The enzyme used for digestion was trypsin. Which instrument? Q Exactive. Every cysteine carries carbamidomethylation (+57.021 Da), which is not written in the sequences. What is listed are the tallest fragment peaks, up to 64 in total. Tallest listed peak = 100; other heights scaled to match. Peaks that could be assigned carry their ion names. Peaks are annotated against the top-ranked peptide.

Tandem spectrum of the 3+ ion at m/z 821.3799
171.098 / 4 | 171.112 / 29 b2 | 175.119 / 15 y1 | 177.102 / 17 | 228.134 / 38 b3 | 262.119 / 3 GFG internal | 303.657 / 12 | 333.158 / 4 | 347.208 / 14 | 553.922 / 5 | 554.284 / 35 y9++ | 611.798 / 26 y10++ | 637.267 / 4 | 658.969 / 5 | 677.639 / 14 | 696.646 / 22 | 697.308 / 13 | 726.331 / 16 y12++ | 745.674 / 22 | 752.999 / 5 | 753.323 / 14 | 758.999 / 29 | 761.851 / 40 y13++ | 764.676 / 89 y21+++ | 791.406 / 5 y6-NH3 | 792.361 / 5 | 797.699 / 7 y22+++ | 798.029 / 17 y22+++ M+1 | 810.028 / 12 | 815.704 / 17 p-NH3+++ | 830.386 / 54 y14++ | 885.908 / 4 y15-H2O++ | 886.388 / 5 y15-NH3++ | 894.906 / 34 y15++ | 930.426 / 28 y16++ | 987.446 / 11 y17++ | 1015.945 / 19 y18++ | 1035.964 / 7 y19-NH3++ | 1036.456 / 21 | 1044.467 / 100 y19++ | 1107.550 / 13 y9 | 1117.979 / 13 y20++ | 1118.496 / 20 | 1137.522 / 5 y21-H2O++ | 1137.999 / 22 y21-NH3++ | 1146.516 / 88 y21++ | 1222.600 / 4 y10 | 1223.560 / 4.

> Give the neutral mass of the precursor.
2461.118 Da = 3 × (m/z − 1.00728).

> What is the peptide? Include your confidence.
AVGFGGNAEHANDDNNATRQTFR
Posterior probability: 99%